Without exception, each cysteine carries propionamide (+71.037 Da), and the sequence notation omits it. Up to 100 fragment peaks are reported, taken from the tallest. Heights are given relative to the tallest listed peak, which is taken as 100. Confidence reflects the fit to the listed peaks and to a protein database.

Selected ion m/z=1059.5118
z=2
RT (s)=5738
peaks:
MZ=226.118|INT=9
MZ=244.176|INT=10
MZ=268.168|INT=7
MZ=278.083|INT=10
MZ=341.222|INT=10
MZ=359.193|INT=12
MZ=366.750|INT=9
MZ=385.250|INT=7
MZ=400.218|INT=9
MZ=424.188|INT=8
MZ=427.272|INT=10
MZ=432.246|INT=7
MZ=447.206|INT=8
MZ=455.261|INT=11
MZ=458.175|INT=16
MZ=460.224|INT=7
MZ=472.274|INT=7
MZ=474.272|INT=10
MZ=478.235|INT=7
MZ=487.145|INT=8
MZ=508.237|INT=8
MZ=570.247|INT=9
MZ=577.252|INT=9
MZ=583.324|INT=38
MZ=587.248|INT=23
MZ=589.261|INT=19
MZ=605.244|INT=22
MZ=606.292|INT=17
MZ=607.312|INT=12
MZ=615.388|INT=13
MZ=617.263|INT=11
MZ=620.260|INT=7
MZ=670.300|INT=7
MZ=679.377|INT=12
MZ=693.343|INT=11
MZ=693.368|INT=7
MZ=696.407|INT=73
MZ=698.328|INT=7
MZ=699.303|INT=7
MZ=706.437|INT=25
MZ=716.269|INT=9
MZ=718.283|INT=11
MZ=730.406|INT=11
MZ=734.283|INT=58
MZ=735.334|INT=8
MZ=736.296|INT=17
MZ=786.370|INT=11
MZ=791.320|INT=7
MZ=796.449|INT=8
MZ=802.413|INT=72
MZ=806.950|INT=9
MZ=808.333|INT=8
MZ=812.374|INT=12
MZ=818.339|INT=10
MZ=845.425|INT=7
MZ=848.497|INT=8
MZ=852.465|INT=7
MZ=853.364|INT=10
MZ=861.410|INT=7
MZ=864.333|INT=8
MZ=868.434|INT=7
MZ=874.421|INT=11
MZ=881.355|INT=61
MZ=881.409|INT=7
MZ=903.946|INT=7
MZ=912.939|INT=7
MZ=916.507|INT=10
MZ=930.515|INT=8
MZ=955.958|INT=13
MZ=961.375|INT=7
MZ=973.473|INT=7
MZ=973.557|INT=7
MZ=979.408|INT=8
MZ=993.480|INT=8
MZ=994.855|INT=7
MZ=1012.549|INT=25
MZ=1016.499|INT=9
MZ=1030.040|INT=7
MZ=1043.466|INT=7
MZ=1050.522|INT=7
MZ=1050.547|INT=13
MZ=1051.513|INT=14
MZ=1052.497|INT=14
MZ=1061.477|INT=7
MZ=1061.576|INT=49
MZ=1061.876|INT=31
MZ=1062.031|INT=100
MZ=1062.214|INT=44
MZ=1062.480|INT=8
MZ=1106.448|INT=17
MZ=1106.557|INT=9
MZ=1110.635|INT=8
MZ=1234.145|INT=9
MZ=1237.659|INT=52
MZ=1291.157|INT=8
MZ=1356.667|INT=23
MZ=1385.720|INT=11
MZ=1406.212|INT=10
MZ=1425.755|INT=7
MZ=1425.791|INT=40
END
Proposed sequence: FM[+15.9949]YFEFPQPLPVCGDIK 0.99
Modified residues: oxidation on M2; Error: +4.2 ppm; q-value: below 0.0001; Observed mass: 2117.009 Da
Fragment annotation:
- 424.188: int(FEF)
- 432.246: y4+
- 458.175: b3+
- 577.252: a4+
- 587.248: int(YFEF)
- 589.261: y5-NH3+
- 605.244: b4+
- 606.292: y5+
- 716.269: b5-H2O+
- 734.283: b5+
- 802.413: y7+
- 853.364: a6+
- 881.355: b6+
- 903.946: y15-NH3++
- 1012.549: y9+
- 1237.659: y11+

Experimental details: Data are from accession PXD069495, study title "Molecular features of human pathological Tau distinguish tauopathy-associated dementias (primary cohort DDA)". Organism of origin: Homo sapiens. Experimental condition: material: cerebral cortex; clinical group: chronic traumatic encephalopathy; extract: sarkosyl-insoluble fraction. Protease for the digest: trypsin. MS used: timsTOF Pro.